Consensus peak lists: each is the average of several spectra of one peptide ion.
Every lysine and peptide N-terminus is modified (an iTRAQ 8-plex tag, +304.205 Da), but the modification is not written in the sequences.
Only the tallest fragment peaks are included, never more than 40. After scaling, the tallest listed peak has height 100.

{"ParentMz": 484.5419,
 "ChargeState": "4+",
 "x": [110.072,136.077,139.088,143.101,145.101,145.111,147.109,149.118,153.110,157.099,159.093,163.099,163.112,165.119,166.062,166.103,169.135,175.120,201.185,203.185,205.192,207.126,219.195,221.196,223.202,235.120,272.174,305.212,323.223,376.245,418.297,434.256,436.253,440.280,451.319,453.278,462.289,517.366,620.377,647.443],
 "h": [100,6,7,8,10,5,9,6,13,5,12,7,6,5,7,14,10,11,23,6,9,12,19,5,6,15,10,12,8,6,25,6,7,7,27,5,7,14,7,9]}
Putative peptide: LVPHATMPHPVK
P(correct): 99%
Not ruled out: none
PTMs: only the fixed ones | Explained intensity: 42% | Cleavages seen: 6 of 11 | Stretches of unproven order: P3-H4, A5-T6, M7-H9, P10-V11
Peak annotations: y(1) (451.319), y(3) (647.443), b(1) (418.297), b(2) (517.366), b(4)^2 (376.245), b(6)^2 (462.289), b(6)-18^2 (453.278), Imm-H (110.072), whole tag (305.212)

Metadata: This sample is of Escherichia coli origin. Acquired with HCD fragmentation.